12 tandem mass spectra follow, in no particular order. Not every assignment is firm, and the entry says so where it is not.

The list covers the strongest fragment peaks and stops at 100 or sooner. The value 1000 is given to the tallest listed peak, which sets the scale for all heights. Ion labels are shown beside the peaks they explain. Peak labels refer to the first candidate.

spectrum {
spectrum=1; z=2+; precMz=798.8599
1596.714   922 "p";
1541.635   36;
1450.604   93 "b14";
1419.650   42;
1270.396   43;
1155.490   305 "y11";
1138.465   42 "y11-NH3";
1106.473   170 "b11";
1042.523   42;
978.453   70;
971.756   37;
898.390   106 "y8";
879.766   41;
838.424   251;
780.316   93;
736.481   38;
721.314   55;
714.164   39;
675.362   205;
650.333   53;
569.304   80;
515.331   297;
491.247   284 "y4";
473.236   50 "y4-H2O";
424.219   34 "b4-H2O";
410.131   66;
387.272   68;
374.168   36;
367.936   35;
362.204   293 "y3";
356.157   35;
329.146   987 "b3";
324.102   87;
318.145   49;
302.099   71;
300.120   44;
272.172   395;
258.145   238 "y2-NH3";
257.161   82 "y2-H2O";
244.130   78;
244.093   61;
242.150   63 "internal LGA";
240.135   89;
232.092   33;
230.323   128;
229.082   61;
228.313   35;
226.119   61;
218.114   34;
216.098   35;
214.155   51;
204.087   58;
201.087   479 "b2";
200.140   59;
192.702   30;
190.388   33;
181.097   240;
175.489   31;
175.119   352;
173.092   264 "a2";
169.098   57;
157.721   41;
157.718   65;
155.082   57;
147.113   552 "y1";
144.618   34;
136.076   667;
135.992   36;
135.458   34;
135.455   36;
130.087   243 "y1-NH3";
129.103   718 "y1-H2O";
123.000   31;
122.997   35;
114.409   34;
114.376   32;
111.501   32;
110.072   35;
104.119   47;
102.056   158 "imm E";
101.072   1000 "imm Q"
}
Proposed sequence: AEQLGAEGNVDESQK with a sodium ion in place of a proton (+21.982 Da); the site is not settled - 90%
Observed mass: 1595.705 Da

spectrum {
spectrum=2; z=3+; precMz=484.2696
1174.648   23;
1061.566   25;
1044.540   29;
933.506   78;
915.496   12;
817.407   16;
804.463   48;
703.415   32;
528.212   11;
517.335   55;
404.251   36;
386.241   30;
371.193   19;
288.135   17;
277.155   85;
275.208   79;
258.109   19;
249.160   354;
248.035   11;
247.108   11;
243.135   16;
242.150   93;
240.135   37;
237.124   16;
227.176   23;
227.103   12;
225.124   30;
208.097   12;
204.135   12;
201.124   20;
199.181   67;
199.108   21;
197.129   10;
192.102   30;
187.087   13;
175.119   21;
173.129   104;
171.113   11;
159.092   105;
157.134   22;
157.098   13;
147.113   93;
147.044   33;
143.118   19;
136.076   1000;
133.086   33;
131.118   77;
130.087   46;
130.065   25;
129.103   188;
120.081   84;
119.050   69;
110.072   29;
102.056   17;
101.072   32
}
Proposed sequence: unidentified
Observed mass: 1449.787 Da

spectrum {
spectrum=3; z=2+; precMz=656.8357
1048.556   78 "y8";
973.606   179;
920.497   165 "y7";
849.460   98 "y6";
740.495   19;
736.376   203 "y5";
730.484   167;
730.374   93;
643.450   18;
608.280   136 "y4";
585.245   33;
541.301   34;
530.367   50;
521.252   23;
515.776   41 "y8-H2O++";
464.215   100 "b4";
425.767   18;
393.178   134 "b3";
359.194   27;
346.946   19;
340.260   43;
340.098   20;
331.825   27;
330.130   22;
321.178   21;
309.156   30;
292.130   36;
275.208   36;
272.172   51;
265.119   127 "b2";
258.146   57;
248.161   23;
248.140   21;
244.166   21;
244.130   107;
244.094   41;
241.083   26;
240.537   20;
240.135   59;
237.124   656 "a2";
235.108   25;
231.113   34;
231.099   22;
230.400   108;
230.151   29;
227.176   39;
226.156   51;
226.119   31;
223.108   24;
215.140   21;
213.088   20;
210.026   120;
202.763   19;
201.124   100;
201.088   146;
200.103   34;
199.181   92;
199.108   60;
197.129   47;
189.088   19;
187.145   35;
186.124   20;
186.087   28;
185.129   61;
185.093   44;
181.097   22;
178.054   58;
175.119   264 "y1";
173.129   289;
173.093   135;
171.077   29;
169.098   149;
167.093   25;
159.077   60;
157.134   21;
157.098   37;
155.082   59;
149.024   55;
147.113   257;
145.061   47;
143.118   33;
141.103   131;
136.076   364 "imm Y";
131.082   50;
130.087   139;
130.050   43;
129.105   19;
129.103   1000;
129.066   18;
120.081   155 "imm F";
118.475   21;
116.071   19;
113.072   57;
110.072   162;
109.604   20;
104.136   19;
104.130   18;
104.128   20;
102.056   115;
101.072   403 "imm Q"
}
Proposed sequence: TYQAIKD[+57.0215]FNR - 70%
Observed mass: 1311.657 Da

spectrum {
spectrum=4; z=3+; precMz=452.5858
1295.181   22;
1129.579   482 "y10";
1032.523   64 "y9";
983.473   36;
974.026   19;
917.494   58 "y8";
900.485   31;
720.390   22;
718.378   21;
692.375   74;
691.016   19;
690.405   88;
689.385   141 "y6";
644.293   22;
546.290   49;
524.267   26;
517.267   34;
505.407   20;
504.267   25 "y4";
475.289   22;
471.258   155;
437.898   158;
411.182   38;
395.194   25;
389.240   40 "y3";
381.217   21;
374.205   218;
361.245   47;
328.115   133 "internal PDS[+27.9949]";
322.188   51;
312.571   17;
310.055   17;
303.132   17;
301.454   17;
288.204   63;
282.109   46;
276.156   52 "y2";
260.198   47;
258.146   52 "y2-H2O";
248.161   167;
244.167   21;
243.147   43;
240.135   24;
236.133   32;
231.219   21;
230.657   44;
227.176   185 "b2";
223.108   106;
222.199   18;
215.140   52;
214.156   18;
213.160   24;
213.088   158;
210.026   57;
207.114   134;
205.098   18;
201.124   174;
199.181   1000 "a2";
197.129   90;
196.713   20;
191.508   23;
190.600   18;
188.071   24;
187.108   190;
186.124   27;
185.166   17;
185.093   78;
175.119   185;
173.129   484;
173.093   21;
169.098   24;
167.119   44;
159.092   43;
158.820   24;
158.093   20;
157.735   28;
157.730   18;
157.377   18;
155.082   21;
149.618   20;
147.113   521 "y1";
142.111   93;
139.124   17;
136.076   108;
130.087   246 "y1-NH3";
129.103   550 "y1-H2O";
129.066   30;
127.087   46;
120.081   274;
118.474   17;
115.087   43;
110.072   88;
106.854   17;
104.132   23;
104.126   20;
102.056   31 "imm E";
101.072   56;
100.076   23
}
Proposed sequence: LIPDS[+27.9949]IGKDIEK - 85%
Cleavages seen: 8 of 11
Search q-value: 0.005
Observed mass: 1354.736 Da
Stretches of unproven order: S5-I6, G7-K8

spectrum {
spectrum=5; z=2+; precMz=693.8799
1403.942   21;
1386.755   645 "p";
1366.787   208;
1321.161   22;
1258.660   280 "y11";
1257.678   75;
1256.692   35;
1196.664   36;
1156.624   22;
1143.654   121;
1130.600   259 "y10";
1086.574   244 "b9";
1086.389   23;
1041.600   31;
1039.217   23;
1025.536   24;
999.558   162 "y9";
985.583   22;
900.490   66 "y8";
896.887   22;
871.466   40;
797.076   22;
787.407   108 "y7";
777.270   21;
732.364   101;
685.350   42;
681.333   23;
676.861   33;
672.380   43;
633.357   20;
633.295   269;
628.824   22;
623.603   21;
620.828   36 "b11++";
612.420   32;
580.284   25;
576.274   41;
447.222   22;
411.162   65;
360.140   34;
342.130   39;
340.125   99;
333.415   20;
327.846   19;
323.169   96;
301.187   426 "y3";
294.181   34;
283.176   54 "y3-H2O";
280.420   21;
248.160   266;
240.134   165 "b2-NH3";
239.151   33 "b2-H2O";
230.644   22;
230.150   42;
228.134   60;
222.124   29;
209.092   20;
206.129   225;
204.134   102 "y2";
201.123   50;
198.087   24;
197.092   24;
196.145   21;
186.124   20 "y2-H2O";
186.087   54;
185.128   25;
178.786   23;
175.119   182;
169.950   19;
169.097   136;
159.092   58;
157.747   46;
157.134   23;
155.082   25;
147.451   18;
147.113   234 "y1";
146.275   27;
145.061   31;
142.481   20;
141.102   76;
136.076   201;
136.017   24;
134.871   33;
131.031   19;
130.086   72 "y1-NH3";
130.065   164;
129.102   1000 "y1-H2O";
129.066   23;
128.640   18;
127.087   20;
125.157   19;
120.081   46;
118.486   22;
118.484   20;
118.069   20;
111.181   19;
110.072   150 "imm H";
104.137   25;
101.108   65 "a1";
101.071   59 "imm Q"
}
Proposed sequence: KQMVIDVLHPGK + a sodium ion in place of a proton (+21.982 Da) (site open) - 90%
Observed mass: 1385.745 Da

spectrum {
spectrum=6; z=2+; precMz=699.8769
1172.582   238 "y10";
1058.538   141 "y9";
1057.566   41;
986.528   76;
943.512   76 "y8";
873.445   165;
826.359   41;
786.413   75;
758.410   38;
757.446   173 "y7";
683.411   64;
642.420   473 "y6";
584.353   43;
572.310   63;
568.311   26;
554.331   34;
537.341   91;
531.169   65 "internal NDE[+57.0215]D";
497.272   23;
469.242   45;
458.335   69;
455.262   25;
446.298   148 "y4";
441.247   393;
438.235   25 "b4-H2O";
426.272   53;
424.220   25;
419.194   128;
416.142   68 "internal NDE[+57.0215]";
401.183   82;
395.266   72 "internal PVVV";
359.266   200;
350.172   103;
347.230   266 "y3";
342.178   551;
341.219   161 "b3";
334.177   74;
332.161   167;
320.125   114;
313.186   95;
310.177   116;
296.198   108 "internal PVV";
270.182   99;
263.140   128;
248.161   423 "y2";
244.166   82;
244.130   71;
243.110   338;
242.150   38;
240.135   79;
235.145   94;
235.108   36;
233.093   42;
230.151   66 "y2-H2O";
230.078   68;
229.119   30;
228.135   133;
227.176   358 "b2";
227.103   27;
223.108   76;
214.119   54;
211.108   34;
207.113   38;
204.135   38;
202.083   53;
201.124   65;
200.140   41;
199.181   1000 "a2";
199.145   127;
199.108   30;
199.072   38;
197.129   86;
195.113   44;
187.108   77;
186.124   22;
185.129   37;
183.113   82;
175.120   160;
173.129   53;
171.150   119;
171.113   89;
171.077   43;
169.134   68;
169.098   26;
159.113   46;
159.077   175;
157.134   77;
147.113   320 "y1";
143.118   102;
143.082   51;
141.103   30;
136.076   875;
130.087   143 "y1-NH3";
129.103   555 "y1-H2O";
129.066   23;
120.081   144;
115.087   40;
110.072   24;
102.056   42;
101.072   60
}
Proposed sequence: LLNDE[+57.0215]DPVVVTK - 75%
Observed mass: 1397.739 Da

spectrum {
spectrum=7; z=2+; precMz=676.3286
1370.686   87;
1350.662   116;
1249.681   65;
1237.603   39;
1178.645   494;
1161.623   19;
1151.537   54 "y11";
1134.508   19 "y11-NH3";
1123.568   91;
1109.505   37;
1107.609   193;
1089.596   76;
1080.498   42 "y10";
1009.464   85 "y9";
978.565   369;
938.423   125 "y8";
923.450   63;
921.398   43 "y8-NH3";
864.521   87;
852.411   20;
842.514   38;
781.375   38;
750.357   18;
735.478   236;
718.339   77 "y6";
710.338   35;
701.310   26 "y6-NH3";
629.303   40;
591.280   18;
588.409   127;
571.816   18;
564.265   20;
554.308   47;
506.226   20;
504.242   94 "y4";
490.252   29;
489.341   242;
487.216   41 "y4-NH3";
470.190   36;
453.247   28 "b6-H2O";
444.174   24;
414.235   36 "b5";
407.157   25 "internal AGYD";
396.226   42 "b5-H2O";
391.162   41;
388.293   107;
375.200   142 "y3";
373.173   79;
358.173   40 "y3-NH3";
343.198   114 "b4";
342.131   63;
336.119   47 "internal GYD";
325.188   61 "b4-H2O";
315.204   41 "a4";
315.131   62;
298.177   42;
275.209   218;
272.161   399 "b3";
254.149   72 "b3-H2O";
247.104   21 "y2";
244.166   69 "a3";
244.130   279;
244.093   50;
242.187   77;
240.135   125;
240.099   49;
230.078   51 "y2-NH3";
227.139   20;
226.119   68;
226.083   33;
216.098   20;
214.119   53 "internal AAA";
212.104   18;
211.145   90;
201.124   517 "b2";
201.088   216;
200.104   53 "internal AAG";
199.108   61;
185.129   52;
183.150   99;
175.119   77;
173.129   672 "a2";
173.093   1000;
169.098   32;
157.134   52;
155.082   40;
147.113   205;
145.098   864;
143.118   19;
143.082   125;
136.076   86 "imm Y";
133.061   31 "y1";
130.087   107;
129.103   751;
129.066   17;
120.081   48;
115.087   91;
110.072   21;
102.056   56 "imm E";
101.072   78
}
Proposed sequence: SLAAAGYDVEKNN - 99%
Cleavages seen: 9 of 12
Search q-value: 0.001
Observed mass: 1350.643 Da
Stretches of unproven order: S1-L2, G6-Y7, D8-V9

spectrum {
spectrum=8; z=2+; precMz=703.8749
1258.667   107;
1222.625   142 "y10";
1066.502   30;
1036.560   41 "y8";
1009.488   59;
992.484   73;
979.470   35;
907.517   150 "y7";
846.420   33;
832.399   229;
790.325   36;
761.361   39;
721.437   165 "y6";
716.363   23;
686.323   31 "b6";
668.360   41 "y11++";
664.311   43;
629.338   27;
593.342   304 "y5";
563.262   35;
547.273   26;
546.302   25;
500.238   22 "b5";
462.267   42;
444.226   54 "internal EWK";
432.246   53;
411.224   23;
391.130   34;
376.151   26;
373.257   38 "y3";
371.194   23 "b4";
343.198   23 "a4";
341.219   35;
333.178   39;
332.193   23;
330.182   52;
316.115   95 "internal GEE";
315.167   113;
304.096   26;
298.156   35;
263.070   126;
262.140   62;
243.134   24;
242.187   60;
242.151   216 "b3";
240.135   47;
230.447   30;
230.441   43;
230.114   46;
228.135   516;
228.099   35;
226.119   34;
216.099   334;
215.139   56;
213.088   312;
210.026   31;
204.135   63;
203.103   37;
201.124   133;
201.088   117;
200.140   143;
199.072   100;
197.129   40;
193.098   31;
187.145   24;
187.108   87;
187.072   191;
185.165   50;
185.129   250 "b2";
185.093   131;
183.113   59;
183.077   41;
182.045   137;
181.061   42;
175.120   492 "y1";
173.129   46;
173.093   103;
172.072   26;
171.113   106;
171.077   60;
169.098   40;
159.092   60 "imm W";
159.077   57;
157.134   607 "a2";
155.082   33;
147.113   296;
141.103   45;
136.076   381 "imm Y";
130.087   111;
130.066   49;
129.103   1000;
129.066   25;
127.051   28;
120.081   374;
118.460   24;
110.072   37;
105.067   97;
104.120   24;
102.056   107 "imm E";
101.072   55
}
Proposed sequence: ALGEEWKGYVVR - 99%
Cleavages seen: 9 of 11
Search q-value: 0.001
Observed mass: 1405.735 Da
Stretches of unproven order: G8-Y9

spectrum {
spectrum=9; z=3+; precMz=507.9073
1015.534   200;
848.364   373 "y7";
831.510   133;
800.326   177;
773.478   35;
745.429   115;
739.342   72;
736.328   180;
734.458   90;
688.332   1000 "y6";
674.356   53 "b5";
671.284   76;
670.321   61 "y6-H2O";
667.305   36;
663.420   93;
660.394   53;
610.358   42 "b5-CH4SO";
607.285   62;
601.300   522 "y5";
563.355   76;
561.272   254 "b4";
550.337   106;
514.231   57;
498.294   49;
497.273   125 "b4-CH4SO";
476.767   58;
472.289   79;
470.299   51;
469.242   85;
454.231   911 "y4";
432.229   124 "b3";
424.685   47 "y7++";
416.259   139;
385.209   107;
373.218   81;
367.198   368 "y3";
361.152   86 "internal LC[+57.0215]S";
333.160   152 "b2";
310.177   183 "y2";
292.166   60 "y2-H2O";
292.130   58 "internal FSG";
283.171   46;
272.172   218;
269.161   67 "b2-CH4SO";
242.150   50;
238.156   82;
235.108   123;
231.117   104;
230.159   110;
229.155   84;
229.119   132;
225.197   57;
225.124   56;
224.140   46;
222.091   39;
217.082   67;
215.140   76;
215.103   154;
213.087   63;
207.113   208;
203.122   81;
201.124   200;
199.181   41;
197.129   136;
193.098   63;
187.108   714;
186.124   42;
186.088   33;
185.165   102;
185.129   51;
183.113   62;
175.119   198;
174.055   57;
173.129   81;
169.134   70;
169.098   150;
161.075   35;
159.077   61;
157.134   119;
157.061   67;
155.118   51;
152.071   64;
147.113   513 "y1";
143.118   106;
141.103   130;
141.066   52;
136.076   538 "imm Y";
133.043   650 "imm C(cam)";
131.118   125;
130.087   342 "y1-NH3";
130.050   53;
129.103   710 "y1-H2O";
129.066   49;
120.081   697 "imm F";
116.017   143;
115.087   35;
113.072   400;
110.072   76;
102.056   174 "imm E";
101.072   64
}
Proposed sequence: M[+15.9949]K[+57.0215]VELC[+57.0215]SFSGYK - 45% or [+57.0215]-M[+15.9949]KVELC[+57.0215]SFSGYK - 25%
The doubt is over which residue is modified.
Observed mass: 1520.700 Da

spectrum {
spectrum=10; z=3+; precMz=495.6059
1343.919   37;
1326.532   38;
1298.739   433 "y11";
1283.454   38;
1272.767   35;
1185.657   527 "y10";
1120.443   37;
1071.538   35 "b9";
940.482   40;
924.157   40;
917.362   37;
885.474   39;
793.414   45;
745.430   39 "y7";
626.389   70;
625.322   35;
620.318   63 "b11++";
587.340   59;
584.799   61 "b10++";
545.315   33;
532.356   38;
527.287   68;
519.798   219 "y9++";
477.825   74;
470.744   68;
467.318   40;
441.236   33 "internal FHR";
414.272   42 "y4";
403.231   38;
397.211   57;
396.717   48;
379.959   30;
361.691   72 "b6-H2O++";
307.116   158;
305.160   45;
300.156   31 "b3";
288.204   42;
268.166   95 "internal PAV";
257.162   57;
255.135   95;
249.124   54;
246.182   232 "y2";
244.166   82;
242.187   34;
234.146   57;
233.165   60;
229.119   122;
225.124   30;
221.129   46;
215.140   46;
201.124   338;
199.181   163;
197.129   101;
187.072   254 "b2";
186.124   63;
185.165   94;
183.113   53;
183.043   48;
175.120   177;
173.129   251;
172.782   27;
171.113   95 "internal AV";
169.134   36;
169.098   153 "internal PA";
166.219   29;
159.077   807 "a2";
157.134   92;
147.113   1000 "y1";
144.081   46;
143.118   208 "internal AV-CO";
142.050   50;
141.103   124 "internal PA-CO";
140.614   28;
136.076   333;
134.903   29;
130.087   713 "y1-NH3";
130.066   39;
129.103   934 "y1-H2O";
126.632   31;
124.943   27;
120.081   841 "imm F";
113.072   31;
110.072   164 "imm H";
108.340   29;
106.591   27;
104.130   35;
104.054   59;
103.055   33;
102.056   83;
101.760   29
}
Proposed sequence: N[+0.9840]ALFHRPSFPAVK - 95%
Cleavages seen: 8 of 12
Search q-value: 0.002
Observed mass: 1483.796 Da
Stretches of unproven order: N1-A2, H5-R6, P7-F9

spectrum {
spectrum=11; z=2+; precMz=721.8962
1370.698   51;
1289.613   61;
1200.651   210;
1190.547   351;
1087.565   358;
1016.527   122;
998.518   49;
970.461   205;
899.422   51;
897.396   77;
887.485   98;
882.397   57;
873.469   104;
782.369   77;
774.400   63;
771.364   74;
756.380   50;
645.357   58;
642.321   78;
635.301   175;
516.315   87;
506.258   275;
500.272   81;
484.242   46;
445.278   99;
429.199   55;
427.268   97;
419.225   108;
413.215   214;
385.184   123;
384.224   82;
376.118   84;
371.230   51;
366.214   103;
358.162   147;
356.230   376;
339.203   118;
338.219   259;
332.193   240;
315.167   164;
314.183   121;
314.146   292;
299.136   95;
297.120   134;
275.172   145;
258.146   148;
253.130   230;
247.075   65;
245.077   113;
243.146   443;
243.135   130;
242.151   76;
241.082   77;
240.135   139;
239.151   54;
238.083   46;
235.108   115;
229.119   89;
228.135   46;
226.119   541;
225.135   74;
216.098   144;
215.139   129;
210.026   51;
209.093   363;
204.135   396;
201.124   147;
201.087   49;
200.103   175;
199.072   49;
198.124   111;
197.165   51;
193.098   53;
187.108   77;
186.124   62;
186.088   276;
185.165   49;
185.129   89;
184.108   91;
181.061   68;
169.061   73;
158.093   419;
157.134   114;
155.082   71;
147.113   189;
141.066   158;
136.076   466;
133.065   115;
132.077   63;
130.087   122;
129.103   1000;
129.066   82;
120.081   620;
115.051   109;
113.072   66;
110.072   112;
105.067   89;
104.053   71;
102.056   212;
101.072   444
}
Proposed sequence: unidentified
Observed mass: 1441.778 Da

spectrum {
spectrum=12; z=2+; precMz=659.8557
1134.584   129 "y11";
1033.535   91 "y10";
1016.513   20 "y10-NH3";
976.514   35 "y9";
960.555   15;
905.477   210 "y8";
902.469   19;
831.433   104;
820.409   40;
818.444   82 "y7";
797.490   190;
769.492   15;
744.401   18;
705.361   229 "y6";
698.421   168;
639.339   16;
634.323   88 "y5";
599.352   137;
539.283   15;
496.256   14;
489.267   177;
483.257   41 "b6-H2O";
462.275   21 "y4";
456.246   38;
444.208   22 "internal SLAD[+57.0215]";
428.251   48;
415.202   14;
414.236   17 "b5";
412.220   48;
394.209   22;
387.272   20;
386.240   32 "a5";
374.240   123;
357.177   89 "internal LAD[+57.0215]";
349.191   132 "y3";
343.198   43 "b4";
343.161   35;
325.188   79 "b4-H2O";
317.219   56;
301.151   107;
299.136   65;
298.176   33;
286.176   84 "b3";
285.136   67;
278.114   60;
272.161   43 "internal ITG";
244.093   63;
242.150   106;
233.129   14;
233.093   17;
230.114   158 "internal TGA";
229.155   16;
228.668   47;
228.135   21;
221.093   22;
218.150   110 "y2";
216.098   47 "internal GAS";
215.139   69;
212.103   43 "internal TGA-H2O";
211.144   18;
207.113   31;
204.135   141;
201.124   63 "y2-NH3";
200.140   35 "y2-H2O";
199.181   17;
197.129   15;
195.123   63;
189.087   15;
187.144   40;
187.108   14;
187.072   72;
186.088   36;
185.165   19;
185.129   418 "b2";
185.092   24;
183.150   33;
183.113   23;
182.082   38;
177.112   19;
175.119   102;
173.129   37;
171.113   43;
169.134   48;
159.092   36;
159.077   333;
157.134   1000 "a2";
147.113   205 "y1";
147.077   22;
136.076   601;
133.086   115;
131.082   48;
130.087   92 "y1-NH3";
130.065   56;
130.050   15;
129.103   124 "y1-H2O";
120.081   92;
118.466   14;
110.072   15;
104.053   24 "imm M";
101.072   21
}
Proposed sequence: AITGASLAD[+57.0215]IMAK - 90%
Cleavages seen: 11 of 12
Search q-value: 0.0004
Observed mass: 1317.697 Da
Stretches of unproven order: A1-I2

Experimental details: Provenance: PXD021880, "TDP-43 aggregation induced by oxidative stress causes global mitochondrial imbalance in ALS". Taxonomy: Mus musculus. Peptides were produced with trypsin as the protease. Note that the instrument was Q Exactive HF. The peak lists were processed by MaxQuant, which moves fragments of known charge to their 1+ m/z.